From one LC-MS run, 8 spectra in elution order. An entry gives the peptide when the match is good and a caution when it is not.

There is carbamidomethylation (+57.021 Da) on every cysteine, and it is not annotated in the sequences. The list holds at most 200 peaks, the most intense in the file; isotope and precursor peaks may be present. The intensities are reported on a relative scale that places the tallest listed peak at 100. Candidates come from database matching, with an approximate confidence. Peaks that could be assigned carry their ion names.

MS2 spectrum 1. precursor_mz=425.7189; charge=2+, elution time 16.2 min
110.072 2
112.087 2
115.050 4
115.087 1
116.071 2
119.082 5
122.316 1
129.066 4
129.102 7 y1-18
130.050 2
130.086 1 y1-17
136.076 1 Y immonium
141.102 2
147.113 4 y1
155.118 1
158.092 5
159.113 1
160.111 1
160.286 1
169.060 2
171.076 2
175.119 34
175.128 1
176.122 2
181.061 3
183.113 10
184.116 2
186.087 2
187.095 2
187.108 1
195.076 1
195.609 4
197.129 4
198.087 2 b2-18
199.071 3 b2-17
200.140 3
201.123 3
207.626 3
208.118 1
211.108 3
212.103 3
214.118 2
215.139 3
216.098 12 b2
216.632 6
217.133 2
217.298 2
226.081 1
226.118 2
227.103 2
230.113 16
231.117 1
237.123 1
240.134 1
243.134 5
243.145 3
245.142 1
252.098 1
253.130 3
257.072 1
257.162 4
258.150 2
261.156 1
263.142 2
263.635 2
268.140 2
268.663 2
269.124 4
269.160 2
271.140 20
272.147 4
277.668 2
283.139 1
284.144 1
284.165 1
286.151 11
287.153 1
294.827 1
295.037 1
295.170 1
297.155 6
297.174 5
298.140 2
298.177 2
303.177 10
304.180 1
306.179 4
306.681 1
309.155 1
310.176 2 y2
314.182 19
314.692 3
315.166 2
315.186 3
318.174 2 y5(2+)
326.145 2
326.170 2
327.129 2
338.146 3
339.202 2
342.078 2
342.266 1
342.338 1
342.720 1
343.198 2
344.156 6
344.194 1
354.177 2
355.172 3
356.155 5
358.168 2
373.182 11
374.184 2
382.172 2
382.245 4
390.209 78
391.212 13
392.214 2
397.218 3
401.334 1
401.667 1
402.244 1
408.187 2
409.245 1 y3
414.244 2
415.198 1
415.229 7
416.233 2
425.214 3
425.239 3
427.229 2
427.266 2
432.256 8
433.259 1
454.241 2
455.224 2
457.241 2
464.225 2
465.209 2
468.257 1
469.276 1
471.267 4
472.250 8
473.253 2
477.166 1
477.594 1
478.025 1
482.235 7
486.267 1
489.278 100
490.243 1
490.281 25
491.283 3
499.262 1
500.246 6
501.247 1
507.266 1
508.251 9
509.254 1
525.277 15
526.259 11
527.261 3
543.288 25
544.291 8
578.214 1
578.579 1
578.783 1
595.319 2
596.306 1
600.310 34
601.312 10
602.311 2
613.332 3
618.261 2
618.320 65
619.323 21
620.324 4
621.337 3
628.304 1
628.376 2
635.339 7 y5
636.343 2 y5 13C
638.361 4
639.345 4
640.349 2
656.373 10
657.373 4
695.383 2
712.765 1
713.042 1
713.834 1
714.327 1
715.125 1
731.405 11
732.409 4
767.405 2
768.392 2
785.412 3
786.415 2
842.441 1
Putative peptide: TNPEVYK
Confidence: possible, 55%
Lower-ranked matches: other (possible, 45%)

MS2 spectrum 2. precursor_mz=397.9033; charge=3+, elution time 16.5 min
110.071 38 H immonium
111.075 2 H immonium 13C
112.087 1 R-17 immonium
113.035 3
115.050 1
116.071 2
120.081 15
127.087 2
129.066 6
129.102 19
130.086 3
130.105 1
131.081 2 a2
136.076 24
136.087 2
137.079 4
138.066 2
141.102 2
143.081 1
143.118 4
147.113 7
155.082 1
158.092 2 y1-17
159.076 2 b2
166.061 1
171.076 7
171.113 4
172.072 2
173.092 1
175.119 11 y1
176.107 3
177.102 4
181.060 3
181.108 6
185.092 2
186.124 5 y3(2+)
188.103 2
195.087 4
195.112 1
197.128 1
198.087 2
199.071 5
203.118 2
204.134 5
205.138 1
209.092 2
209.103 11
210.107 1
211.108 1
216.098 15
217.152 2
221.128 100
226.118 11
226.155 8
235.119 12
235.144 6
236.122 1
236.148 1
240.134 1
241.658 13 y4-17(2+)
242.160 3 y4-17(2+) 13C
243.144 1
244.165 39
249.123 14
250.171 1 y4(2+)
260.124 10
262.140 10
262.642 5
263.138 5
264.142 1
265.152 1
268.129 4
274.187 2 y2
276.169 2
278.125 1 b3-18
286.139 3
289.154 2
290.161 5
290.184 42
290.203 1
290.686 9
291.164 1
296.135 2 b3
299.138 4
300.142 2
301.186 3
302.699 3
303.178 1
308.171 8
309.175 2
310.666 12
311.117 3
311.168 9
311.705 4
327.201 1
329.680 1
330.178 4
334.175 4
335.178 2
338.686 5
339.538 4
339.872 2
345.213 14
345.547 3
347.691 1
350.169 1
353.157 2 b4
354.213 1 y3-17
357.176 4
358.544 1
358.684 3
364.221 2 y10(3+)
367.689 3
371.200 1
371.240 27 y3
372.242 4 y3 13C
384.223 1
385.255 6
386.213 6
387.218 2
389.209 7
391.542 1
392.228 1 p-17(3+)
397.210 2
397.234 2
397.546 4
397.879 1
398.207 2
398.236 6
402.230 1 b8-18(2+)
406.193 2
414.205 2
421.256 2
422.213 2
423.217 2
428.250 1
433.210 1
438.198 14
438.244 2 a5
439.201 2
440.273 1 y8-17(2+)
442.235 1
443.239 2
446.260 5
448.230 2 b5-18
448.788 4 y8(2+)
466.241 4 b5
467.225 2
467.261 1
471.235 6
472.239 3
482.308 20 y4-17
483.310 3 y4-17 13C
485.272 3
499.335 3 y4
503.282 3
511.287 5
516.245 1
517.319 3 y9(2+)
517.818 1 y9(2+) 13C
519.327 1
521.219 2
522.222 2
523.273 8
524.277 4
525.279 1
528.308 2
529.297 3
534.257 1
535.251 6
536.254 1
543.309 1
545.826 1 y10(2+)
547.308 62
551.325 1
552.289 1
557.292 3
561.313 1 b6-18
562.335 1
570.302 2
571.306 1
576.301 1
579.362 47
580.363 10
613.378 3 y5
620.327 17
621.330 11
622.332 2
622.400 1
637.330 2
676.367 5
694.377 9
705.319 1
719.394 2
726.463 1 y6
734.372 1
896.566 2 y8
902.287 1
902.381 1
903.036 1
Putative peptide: TGHGLLNKPVR
Confidence: confident, 99%
Mods: none
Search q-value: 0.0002
Source protein: Mitochondrial protein Pet127 (A0A0F7SNC6)
Order not fixed by the main ion series: none
Probable co-eluting peptide: TFTTTPK (2+, m/z 398.22): y1 147.113, y2 244.165, b2 249.123, y3 345.213, b3 350.169, y4 446.260, y5 547.308, y6 694.377

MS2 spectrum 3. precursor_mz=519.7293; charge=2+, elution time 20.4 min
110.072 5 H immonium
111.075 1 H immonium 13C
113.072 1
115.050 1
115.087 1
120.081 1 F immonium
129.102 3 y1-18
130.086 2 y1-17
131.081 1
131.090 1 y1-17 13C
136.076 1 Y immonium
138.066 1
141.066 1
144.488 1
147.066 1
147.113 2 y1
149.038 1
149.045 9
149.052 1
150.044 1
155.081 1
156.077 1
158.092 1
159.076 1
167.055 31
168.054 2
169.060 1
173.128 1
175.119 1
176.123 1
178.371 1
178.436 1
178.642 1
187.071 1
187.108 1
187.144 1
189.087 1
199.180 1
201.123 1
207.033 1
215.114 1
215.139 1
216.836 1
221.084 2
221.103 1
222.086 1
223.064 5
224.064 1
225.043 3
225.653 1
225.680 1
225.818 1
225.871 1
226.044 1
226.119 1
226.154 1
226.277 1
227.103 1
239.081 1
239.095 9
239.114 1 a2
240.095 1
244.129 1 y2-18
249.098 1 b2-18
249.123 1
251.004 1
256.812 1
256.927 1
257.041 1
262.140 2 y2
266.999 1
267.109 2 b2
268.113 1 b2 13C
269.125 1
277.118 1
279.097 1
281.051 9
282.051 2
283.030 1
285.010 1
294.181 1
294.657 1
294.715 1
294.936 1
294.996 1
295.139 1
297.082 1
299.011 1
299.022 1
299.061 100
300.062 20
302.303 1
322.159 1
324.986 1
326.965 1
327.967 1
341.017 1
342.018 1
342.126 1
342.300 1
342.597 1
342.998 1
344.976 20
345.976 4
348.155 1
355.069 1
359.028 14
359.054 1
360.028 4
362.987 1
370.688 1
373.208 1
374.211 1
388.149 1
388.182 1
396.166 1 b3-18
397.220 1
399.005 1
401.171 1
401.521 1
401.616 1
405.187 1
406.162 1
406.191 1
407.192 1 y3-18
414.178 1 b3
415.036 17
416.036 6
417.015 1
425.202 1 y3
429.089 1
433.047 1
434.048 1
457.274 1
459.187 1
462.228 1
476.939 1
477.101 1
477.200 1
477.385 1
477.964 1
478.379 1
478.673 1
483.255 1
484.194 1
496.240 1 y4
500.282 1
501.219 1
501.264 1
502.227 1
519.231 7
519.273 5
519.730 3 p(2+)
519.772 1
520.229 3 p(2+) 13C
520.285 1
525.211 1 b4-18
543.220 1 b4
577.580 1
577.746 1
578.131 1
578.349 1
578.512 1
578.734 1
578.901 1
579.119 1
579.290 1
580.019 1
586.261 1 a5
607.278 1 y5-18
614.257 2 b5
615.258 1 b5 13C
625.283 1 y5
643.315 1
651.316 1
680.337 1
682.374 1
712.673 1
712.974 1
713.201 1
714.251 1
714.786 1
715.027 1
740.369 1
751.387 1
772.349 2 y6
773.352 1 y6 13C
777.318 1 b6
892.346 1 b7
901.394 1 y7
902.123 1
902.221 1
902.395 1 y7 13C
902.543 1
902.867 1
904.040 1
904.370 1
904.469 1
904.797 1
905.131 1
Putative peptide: HEFEAYDK
Confidence: probable, 90%
Mods: none
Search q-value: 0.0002
Source protein: Phosphomannomutase (A0A0F7SI10)
Order not fixed by the main ion series: none

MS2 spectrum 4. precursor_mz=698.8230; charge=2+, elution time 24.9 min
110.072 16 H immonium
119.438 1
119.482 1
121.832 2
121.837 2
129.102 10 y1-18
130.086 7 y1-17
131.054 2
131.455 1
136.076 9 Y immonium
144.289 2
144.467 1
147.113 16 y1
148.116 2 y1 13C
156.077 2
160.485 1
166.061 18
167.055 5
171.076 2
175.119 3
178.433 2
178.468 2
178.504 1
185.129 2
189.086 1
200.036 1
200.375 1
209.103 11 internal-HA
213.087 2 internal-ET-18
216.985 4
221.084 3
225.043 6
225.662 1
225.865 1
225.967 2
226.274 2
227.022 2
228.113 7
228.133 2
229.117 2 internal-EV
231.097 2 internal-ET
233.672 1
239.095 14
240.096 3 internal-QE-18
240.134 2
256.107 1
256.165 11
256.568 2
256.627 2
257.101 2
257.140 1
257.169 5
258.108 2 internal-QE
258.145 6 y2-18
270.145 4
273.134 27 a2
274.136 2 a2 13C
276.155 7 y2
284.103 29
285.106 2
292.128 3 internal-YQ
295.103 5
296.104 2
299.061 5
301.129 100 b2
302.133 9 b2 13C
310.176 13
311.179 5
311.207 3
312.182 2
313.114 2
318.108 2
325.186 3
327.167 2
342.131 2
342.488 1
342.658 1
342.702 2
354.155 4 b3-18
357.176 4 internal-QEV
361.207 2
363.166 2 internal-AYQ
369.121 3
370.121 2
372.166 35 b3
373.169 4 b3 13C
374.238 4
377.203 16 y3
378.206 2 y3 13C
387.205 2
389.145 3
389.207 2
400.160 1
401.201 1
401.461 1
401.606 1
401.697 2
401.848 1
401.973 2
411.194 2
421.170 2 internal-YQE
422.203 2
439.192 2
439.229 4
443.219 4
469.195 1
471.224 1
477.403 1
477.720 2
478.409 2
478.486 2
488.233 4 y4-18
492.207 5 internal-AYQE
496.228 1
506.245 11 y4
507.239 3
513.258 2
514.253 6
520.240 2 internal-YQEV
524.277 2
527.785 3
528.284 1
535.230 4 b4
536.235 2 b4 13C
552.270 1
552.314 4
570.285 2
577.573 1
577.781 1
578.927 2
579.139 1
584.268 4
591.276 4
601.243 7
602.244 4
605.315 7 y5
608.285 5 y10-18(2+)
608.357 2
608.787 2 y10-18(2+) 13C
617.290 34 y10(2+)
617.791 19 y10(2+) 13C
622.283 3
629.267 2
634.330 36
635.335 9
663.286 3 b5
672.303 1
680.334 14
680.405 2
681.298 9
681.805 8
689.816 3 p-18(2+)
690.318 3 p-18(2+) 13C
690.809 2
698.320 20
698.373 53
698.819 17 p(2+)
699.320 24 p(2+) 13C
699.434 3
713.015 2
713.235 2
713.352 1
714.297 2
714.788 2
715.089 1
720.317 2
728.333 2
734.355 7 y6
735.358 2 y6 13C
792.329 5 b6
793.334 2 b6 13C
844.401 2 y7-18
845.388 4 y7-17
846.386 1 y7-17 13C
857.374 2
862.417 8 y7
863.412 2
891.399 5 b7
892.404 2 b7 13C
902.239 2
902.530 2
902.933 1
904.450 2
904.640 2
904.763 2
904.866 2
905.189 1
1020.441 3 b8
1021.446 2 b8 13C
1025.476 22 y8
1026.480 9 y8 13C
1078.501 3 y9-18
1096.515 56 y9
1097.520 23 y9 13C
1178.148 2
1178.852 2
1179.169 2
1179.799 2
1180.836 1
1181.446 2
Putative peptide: YHAYQEVETEK
Confidence: confident, 99%
Mods: none
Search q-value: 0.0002
Source protein: Acetyl CoA carboxylase (A0A0F7SL53)
Order not fixed by the main ion series: none

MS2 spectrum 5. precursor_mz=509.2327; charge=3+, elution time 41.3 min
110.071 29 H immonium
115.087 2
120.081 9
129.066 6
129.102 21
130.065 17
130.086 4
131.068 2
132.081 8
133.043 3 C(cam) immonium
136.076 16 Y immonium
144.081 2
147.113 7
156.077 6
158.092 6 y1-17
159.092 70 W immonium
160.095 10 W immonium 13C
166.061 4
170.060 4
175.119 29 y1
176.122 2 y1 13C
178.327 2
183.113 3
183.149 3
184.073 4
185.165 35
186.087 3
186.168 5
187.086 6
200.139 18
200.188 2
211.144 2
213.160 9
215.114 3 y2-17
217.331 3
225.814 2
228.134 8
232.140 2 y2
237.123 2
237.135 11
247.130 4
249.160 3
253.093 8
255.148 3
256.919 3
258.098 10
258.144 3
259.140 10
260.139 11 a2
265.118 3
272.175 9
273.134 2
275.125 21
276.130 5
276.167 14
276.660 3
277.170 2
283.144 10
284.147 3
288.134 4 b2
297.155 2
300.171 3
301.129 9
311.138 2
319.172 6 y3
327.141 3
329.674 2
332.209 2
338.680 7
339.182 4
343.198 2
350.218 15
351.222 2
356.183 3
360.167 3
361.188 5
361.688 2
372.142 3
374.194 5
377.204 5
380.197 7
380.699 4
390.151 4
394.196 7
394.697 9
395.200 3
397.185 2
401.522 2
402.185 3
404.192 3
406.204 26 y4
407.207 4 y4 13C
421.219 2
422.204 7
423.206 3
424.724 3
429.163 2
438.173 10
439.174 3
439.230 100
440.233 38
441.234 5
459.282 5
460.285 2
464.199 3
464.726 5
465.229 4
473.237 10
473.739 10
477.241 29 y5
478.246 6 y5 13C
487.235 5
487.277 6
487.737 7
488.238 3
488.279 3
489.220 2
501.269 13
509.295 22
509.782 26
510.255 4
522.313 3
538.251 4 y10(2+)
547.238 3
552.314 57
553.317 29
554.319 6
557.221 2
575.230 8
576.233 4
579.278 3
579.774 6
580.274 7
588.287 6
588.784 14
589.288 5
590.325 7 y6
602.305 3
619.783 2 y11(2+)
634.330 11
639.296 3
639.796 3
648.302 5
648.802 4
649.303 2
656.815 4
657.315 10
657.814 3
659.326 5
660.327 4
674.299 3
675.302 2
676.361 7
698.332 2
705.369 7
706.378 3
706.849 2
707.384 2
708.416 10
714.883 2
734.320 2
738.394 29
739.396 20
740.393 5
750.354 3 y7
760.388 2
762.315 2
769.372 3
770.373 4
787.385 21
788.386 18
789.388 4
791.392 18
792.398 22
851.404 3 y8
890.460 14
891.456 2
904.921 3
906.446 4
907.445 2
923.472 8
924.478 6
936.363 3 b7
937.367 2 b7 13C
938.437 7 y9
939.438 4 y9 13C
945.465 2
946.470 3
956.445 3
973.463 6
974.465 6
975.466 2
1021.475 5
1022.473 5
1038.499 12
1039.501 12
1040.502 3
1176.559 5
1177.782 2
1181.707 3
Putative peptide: TWYHSTCLASSGR
Confidence: confident, 99%
Mods: only the fixed ones
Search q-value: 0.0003
Source protein: Zinc finger, RING/FYVE/PHD-type (A0A0F7SJT7)
Order not fixed by the main ion series: T1-W2
Probable co-eluting peptide: KVDWLTEK (2+, m/z 509.78): y1 147.113, b3 343.198, y3 377.204, y6 791.392, y7 890.460

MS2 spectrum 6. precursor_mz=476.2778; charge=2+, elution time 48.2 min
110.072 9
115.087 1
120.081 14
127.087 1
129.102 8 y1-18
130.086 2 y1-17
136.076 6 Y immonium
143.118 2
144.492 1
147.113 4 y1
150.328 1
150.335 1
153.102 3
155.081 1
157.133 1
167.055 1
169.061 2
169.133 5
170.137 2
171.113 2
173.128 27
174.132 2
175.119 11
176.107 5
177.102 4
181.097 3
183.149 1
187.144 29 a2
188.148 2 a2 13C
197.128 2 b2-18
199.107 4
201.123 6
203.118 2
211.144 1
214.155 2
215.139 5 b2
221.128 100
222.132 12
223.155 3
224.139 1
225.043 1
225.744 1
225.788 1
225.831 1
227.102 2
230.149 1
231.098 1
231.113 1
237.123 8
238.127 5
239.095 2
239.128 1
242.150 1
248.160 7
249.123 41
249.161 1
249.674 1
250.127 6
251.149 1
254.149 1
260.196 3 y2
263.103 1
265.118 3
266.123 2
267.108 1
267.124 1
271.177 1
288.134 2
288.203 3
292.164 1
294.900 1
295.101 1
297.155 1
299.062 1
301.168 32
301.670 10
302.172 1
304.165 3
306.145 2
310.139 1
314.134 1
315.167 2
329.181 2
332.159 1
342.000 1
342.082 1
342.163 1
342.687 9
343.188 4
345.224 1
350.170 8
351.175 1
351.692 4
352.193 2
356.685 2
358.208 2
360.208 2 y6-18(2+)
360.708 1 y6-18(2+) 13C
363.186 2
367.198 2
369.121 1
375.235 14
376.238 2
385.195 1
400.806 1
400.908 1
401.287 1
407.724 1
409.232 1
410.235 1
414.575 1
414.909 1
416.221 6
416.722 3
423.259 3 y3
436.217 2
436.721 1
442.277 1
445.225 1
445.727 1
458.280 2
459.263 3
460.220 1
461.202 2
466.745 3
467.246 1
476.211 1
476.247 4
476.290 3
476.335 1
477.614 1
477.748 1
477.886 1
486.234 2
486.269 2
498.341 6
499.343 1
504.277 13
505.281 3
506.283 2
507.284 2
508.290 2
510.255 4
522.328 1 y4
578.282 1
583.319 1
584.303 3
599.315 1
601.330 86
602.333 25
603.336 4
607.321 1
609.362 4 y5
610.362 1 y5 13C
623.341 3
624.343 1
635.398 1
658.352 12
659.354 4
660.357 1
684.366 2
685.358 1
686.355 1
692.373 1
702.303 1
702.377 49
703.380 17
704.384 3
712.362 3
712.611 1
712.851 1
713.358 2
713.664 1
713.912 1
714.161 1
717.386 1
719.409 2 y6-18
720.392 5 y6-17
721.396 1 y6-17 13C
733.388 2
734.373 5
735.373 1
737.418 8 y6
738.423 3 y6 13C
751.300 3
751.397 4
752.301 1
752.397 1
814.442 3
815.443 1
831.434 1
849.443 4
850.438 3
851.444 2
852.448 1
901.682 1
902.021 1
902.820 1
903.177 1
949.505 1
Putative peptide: TLQSVYLK
Confidence: probable, 90%
Mods: none
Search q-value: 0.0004
Source protein: Dna mismatch repair protein msh2 (A0A0F7SJ43)
Order not fixed by the main ion series: T1-L2
Probable co-eluting peptide: TFTPESLR (2+, m/z 475.75): y1 175.119, b2 249.123, y2 288.203, b3 350.170, y3 375.235, y4 504.277, y5 601.330, y6 702.377, y7 849.443

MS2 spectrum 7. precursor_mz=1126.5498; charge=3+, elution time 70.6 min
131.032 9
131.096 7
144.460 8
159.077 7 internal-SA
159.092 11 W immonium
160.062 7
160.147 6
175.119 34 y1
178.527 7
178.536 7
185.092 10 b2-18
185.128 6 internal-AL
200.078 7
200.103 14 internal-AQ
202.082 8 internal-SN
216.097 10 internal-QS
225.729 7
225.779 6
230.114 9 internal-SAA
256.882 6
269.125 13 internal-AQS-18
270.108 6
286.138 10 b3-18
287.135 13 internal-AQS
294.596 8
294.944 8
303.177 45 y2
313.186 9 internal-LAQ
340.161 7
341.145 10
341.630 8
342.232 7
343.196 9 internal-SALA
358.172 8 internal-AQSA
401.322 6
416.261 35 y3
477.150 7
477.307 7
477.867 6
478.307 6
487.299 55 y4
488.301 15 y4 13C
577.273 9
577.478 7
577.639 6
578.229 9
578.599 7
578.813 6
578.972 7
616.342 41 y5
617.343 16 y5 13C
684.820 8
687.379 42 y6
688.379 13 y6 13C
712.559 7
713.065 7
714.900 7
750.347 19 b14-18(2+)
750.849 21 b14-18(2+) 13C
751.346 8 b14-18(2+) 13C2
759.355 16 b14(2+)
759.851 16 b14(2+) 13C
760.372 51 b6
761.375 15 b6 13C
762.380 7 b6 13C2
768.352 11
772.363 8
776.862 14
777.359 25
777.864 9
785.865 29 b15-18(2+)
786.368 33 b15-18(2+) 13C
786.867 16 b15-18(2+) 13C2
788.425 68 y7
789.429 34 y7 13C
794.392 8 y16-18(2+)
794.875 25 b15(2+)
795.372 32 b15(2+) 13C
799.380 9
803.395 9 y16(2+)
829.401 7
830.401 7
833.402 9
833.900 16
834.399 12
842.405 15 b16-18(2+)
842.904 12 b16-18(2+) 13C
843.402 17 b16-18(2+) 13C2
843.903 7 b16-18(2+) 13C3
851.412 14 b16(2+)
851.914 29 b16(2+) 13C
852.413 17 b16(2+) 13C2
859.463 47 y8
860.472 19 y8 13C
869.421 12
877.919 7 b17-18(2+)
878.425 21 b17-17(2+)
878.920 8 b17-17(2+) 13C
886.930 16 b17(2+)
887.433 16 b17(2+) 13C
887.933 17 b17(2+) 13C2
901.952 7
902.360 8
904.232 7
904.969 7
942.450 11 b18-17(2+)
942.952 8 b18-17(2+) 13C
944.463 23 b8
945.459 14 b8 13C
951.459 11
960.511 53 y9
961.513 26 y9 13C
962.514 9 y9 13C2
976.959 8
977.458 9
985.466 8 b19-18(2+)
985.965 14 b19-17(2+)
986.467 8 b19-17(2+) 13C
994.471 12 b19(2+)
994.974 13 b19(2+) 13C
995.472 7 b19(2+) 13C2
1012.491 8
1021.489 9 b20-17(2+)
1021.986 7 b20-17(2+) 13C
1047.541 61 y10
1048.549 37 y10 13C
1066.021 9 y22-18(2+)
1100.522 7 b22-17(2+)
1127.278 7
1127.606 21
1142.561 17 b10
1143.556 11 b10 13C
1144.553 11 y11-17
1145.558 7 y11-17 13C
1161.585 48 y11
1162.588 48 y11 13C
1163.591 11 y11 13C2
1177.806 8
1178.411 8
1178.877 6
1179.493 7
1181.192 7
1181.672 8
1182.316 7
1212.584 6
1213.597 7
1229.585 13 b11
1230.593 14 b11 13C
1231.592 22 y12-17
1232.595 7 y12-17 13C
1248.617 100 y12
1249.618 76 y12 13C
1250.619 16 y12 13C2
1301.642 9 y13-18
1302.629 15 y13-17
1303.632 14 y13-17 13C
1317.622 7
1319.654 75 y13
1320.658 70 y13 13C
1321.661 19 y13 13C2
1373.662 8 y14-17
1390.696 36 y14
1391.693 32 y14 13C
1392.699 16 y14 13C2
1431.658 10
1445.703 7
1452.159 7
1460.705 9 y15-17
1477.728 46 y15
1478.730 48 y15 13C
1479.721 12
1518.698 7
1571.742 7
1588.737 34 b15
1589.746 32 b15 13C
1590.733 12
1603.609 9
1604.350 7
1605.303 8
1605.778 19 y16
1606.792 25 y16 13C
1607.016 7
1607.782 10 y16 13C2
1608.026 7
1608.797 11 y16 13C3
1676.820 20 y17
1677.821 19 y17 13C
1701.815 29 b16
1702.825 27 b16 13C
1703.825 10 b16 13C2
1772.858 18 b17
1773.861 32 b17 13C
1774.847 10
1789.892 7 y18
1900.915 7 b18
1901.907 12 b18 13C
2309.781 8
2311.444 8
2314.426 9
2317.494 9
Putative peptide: TTTWNRPSPTSSNSALAQSAASNSTATAEALQR
Confidence: confident, 99%
Mods: none
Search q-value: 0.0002
Source protein: E3 ubiquitin-protein ligase (A0A0F7SQ62)
Order not fixed by the main ion series: T1-R6, P7-S8, P9-T10, S12-S14

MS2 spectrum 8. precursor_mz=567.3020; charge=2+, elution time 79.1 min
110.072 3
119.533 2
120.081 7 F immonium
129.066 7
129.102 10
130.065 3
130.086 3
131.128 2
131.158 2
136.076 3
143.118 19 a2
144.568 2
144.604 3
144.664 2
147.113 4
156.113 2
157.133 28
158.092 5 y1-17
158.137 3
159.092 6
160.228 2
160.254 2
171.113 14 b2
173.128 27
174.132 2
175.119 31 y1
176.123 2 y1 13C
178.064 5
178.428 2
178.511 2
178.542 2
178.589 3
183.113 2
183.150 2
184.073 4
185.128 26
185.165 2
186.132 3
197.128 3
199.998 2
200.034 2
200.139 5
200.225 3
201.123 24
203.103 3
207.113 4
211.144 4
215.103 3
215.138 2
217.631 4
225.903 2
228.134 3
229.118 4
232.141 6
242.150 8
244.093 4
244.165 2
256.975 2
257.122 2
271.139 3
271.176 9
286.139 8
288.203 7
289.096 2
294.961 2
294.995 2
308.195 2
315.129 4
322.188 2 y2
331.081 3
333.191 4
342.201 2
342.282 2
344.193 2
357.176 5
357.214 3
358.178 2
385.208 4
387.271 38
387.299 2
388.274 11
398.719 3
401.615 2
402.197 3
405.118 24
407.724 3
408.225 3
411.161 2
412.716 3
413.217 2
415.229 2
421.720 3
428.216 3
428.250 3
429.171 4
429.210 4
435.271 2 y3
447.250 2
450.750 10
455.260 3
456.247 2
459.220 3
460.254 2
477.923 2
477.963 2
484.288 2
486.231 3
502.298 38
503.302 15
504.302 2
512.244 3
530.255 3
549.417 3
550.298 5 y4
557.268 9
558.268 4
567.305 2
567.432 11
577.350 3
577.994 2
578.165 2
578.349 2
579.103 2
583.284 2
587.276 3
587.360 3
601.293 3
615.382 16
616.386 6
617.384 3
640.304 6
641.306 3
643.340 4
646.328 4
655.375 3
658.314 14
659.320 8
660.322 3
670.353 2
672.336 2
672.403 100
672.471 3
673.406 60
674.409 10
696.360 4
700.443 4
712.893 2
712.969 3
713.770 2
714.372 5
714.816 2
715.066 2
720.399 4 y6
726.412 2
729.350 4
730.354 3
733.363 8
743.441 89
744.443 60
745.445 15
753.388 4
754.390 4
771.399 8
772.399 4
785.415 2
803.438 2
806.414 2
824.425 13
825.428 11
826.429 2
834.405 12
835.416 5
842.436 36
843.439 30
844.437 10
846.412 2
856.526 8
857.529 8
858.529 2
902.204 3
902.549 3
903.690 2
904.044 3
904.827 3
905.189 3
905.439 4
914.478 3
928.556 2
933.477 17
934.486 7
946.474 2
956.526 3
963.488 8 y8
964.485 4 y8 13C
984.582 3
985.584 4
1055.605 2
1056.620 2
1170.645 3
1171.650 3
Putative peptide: AVENGLDIFR
Confidence: probable, 85%
Lower-ranked matches: other (unlikely, 15%)
Mods: none
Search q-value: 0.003
Source protein: Pyruvate carboxylase (A0A0F7SPN6)
Order not fixed by the main ion series: A1-V2, E3-N4, G5-L6

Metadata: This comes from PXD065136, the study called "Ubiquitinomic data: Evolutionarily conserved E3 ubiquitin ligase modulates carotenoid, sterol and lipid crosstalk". Sample organism: Phaffia rhodozyma. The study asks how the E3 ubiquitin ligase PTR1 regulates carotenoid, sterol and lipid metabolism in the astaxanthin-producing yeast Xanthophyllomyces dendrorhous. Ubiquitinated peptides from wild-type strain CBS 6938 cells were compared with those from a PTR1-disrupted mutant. Sample details: strain: CBS 6938; material: cells; time: 12 h culture; extract: K-ε-GG ubiquitin remnant peptide enrichment. Cleaved with trypsin. Recorded with HCD fragmentation (instrument: Q Exactive HF-X).